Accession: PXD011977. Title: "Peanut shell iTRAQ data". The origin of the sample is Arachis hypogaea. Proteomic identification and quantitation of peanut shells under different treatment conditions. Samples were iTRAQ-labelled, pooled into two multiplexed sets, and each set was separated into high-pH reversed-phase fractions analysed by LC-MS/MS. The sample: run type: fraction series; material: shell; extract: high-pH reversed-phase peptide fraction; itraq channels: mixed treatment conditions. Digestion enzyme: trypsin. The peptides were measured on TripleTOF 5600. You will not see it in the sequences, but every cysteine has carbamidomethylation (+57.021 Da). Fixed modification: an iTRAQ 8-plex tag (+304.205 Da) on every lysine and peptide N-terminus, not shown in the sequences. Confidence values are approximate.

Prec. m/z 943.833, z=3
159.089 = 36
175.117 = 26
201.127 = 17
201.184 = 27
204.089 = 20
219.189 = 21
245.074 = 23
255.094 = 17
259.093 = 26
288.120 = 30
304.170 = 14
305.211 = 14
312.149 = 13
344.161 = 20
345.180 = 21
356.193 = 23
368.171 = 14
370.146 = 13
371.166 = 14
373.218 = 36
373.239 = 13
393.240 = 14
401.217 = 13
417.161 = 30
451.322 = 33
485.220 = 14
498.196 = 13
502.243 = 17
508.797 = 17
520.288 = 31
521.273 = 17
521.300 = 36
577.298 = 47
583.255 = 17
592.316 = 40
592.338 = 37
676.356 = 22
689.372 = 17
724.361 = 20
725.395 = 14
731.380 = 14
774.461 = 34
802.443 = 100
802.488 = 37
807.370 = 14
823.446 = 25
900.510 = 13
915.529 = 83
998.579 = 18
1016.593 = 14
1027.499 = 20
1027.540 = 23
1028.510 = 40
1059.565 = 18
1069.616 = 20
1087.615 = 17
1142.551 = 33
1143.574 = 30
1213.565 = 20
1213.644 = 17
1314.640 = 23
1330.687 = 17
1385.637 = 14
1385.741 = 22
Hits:
1. TDAPIITADELATADGFVFGFPTR - almost certain
Modified residues: only the fixed ones
Monoisotopic mass: 2828.4539 Da
Intensity explained: 44%
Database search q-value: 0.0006
Order not shown by the fragments: T1-D2, D9-A12, T13-A14, G16-F17, P22-T23
Ions assigned:
159.089 = 36 = ?
175.117 = 26 = y1+
201.127 = 17 = ?
201.184 = 27 = ?
204.089 = 20 = ?
219.189 = 21 = ?
245.074 = 23 = ?
255.094 = 17 = ?
259.093 = 26 = ?
288.120 = 30 = ?
304.170 = 14 = ?
305.211 = 14 = intact tag
312.149 = 13 = ?
344.161 = 20 = ?
345.180 = 21 = ?
356.193 = 23 = y3-NH3+
368.171 = 14 = ?
370.146 = 13 = ?
371.166 = 14 = ?
373.218 = 36 = y3+
373.239 = 13 = ?
393.240 = 14 = ?
401.217 = 13 = ?
417.161 = 30 = int(TADE)
451.322 = 33 = ?
485.220 = 14 = ?
498.196 = 13 = ?
502.243 = 17 = ?
508.797 = 17 = ?
520.288 = 31 = y4+
521.273 = 17 = b2+
521.300 = 36 = ?
577.298 = 47 = y5+
583.255 = 17 = ?
592.316 = 40 = b3+
592.338 = 37 = ?
676.356 = 22 = ?
689.372 = 17 = b4+
724.361 = 20 = y6+
725.395 = 14 = ?
731.380 = 14 = ?
774.461 = 34 = a5+
802.443 = 100 = b5+
802.488 = 37 = ?
807.370 = 14 = ?
823.446 = 25 = y7+
900.510 = 13 = ?
915.529 = 83 = b6+
998.579 = 18 = b7-H2O+
1016.593 = 14 = b7+
1027.499 = 20 = ?
1027.540 = 23 = y9+
1028.510 = 40 = ?
1059.565 = 18 = ?
1069.616 = 20 = b8-H2O+
1087.615 = 17 = b8+
1142.551 = 33 = y10+
1143.574 = 30 = ?
1213.565 = 20 = ?
1213.644 = 17 = ?
1314.640 = 23 = y12+
1330.687 = 17 = ?
1385.637 = 14 = ?
1385.741 = 22 = ?